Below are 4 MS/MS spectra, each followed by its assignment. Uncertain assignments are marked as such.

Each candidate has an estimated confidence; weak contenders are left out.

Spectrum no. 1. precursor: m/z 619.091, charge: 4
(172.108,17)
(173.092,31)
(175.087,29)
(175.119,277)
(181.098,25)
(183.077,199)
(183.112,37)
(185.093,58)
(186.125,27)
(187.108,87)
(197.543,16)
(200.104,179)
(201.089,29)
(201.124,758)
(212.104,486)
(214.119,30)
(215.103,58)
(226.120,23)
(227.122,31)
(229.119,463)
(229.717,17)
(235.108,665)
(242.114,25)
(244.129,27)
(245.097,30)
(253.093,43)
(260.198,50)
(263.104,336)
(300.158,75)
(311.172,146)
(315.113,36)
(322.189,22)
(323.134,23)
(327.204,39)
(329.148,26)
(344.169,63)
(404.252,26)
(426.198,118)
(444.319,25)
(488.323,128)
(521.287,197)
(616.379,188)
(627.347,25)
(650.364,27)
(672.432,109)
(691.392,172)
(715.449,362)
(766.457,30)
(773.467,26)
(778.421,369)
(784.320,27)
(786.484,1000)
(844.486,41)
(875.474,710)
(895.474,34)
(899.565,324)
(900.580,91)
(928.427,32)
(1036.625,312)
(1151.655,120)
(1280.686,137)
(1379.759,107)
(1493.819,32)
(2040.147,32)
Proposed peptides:
- VEAQPNVDKLVEDHLAVQSLIR [0.99]
Fragment annotation: 175.12 (y1) | 488.32 (y4) | 616.38 (y5) | 715.45 (y6) | 786.48 (y7) | 899.57 (y8) | 1036.63 (y9) | 1151.66 (y10) | 1280.69 (y11) | 1379.76 (y12) | 650.36 (y17(3+)) | 229.12 (b2) | 300.16 (b3) | 201.12 (a2) | 172.11 (int AQ-CO) | 173.09 (int EA-CO) | 183.08 (int EA-H2O) | 186.13 (int NV-CO) | 187.11 (int VD-CO) | 200.10 (int AQ) | 201.09 (int EA) | 212.10 (int PN) | 214.12 (int NV) | 215.10 (int VD) | 226.12 (int QP) | 244.13 (int DK) | 253.09 (int DH) | 311.17 (int PNV) | 322.19 (int HLA) | 329.15 (int EAQ) | 426.20 (int EAQP)

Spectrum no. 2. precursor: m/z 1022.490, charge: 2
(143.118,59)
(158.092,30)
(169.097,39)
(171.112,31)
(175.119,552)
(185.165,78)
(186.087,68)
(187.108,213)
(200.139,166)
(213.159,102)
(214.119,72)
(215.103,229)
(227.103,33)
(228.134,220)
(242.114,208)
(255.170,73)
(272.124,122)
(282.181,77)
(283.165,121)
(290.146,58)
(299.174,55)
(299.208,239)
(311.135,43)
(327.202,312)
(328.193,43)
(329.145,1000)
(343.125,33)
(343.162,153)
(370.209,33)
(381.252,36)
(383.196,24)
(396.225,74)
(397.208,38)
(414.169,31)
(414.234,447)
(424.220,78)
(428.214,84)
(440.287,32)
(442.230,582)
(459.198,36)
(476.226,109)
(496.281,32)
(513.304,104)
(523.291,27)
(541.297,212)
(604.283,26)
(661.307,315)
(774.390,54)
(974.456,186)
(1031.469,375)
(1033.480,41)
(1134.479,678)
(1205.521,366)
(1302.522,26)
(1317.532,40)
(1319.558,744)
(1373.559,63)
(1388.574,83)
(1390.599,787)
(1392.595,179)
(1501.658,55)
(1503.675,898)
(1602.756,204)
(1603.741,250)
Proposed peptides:
- DVGGIVLANACGPCIGQWDR [0.99]
Fragment annotation: 175.12 (y1) | 290.15 (y2) | 476.23 (y3) | 604.28 (y4) | 661.31 (y5) | 774.39 (y6) | 974.46 (y8) | 1031.47 (y9) | 1134.48 (y10) | 1205.52 (y11) | 1319.56 (y12) | 1390.60 (y13) | 1503.68 (y14) | 1602.76 (y15) | 215.10 (b2) | 272.12 (b3) | 329.15 (b4) | 442.23 (b5) | 541.30 (b6) | 158.09 (y1-NH3) | 459.20 (y3-NH3) | 1302.52 (y12-NH3) | 1373.56 (y13-NH3) | 311.14 (b4-H2O) | 424.22 (b5-H2O) | 523.29 (b6-H2O) | 187.11 (a2) | 414.23 (a5) | 513.30 (a6) | 143.12 (int GI-CO) | 171.11 (int GI) | 185.17 (int IV-CO) | 186.09 (int AN) | 213.16 (int IV) | 214.12 (int VGG) | 228.13 (int GGI) | 299.17 (int LAN) | 327.20 (int VGGI) | 370.21 (int LANA)

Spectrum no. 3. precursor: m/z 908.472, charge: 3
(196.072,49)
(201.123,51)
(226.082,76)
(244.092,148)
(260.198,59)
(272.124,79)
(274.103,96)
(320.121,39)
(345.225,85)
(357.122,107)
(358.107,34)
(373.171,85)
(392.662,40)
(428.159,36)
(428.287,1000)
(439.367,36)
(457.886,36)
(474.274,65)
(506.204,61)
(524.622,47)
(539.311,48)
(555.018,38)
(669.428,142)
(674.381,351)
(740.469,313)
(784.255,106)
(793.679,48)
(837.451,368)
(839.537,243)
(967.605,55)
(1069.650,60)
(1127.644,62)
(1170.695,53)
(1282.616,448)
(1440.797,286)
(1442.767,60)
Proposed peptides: no confident match

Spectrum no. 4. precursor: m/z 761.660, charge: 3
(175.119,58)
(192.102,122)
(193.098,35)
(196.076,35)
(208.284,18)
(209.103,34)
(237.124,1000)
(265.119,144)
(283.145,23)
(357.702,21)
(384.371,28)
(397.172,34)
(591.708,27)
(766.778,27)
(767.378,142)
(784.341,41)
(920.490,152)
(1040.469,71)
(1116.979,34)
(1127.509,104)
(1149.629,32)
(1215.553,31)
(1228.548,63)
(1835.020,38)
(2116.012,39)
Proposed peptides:
- TYFSC(cam)TSAHTSTGDGTAM(diox)VTR [0.35]
- something else [0.65]
Fragment annotation: 175.12 (y1) | 767.38 (y7) | 1040.47 (y10) | 1127.51 (y11) | 1228.55 (y12) | 265.12 (b2) | 237.12 (a2) | 209.10 (int AH)

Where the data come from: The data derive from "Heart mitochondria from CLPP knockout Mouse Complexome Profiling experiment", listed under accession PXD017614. The sample comes from Mus musculus. Digestion was done with trypsin. For these measurements the instrument was Q Exactive. Peaks come from MaxQuant's processed lists, in which most multiply charged fragments are given as 1+.